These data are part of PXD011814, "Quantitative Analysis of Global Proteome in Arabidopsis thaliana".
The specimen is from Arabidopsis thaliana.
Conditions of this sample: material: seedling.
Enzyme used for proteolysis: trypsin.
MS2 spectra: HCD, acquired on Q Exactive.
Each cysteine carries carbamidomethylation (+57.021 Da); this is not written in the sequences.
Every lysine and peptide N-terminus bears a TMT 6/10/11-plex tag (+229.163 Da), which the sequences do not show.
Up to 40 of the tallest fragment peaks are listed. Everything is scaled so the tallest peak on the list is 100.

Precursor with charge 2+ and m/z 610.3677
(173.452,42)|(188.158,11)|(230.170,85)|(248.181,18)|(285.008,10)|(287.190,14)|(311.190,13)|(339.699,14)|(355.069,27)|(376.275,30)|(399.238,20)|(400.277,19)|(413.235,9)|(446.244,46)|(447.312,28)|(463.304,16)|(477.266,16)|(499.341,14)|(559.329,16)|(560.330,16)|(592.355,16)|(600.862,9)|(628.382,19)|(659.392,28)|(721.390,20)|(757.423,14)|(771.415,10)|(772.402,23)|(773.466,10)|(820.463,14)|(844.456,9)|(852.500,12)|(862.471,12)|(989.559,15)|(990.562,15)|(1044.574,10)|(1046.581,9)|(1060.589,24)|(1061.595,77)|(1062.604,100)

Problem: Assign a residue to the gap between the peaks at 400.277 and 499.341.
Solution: The match is valine (V): gap 99.064, residue mass 99.068.

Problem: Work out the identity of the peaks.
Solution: 230.17 (cleaved tag), 287.19 (b1), 376.28 (y1), 400.28 (b2), 463.30 (y2), 499.34 (b3), 592.36 (y3), 628.38 (b4), 721.39 (y4), 757.42 (b5), 820.46 (y5), 844.46 (b6)

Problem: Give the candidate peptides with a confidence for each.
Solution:
- GLVEESK [almost certain, 99%]

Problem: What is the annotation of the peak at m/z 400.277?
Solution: m/z 400.277 is due to b2, that is, the first 2 residues (GL), charge 1+.

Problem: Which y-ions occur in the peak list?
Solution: y1, y2, y3, y4 and y5.